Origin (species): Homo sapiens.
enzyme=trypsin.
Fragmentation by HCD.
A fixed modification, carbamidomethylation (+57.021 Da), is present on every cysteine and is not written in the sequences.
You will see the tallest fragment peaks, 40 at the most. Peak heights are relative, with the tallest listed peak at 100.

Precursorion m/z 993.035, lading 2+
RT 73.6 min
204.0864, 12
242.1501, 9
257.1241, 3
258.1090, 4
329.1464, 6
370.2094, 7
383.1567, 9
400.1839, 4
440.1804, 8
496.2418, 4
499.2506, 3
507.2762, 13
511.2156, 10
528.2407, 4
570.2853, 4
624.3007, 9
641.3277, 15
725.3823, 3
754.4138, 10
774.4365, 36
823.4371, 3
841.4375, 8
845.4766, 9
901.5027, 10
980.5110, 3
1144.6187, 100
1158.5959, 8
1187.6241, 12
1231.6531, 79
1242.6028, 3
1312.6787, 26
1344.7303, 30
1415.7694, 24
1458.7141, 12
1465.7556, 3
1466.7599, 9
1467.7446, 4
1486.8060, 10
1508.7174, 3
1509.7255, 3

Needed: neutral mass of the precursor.
The neutral mass is 1984.055 Da, from (m/z − 1.00728) × 2.

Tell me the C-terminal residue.
K (lysine).

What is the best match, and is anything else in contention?
1. LQQQ(deam)AALSPTTAPAVSSVSK (probable)

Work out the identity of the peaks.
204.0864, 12 unassigned
242.1501, 9 b2
257.1241, 3 int QQ
258.1090, 4 int QQ(deam)
329.1464, 6 int QQ(deam)A
370.2094, 7 b3
383.1567, 9 unassigned
400.1839, 4 int QQ(deam)AA
440.1804, 8 unassigned
496.2418, 4 unassigned
499.2506, 3 b4
507.2762, 13 y5
511.2156, 10 unassigned
528.2407, 4 unassigned
570.2853, 4 b5
624.3007, 9 b6-NH3
641.3277, 15 b6
725.3823, 3 unassigned
754.4138, 10 b7
774.4365, 36 y8
823.4371, 3 b8-H2O
841.4375, 8 b8
845.4766, 9 y9
901.5027, 10 unassigned
980.5110, 3 unassigned
1144.6187, 100 y12
1158.5959, 8 unassigned
1187.6241, 12 unassigned
1231.6531, 79 y13
1242.6028, 3 unassigned
1312.6787, 26 unassigned
1344.7303, 30 y14
1415.7694, 24 y15
1458.7141, 12 unassigned
1465.7556, 3 unassigned
1466.7599, 9 unassigned
1467.7446, 4 unassigned
1486.8060, 10 y16
1508.7174, 3 unassigned
1509.7255, 3 unassigned

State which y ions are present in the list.
y5, y8, y9, y12, y13, y14, y15 and y16.